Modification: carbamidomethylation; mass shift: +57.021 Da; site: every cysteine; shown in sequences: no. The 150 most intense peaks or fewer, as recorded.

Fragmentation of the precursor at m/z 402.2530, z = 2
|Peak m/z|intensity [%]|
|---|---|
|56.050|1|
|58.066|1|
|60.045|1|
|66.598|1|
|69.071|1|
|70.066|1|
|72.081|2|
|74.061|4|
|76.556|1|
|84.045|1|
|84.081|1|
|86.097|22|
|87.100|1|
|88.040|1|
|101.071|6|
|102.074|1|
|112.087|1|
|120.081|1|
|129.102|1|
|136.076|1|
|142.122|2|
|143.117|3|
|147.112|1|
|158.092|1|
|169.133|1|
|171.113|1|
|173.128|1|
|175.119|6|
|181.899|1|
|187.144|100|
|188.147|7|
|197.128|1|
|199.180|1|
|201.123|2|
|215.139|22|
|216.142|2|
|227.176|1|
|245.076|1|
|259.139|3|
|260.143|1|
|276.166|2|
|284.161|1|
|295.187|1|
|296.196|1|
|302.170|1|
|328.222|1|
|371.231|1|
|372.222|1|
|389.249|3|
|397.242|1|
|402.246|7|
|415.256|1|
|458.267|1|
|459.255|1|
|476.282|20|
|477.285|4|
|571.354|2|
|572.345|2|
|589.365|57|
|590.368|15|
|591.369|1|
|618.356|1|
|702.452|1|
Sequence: TIISKNK, 98%
Theoretical neutral mass: 802.4913 Da | Matched intensity: 87% | Cleavages seen: 5 of 6 | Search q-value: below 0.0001 | Protein match: Uncharacterized protein (NEZAVI_LOCUS4919, A0A9P0EFW8) | Position in protein: 442-448 | Observed mass: 802.491 Da
Interpreted peaks:
m/z 60.045: Imm-S
m/z 74.061: a1
m/z 84.081: Imm-K-NH3
m/z 86.097: Imm-L/I
m/z 87.100: Imm-L/I 13C
m/z 129.102: y1-H2O
m/z 147.112: y1
m/z 173.128: int. IS-CO
m/z 187.144: a2
m/z 188.147: a2 13C
m/z 197.128: b2-H2O
m/z 199.180: int. II-CO
m/z 201.123: int. IS
m/z 215.139: b2
m/z 216.142: b2 13C
m/z 227.176: int. II
m/z 295.187: y5 2+
m/z 328.222: b3
m/z 372.222: y3-NH3
m/z 389.249: y3
m/z 397.242: b4-H2O
m/z 415.256: b4
m/z 458.267: y4-H2O
m/z 459.255: y4-NH3
m/z 476.282: y4
m/z 477.285: y4 13C
m/z 571.354: y5-H2O
m/z 572.345: y5-NH3
m/z 589.365: y5
m/z 590.368: y5 13C
m/z 591.369: y5 13C2
m/z 702.452: y6

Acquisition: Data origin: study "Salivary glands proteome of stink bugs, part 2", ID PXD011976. The biological source of the sample is Nezara viridula. Salivary gland proteomes of two phytophagous stink bugs, the invasive brown marmorated stink bug and the native southern green stink bug, were characterised by LC-MS/MS to compare salivary protein functions relevant to plant-insect interactions. This part of the dataset holds the southern green stink bug sample. Sample details: material: salivary glands; sex and stage: mature female; extract: soluble protein extract, trypsin digest. The enzyme used for digestion was trypsin. Run on Q Exactive Plus.